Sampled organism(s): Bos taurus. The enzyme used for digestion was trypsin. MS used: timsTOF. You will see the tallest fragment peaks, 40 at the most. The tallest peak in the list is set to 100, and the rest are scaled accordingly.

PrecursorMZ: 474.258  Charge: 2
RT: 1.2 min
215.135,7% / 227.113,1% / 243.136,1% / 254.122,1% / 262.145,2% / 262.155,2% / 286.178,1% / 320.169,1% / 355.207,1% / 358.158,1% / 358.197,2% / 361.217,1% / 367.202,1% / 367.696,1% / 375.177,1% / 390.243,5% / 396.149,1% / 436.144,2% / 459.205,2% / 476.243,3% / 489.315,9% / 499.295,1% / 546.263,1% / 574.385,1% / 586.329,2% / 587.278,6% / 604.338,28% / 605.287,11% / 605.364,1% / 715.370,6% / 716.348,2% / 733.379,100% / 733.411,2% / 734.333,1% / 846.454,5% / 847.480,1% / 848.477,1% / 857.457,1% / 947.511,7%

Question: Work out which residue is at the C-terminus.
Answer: K, that is, lysine.

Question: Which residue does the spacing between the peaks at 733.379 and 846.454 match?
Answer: The gap equals 113.075 and corresponds to leucine or isoleucine (L/I), which has a residue mass of 113.084.

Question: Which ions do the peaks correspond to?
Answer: 215.135: b2, 358.158: internal-IED, 358.197: y6-H2O 2+, 367.202: y6 2+, 390.243: y3, 459.205: b4, 489.315: y4, 586.329: y5-H2O, 604.338: y5, 715.370: y6-H2O, 716.348: y6-NH3, 733.379: y6, 846.454: y7, 947.511: prec

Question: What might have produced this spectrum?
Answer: TIEDVSRK (prob. 99%)

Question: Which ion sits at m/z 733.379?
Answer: Assignment for m/z 733.379: y6, i.e. the last 6 residues (EDVSRK), charge 1+.

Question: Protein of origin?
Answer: E3 ubiquitin-protein ligase UHRF (UHRF2, F1MFX7), residues 15 to 22.

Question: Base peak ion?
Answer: Ion: y6. m/z: 733.379. Corresponds to the last 6 residues (EDVSRK), charge 1+.

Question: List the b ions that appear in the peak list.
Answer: b2 and b4.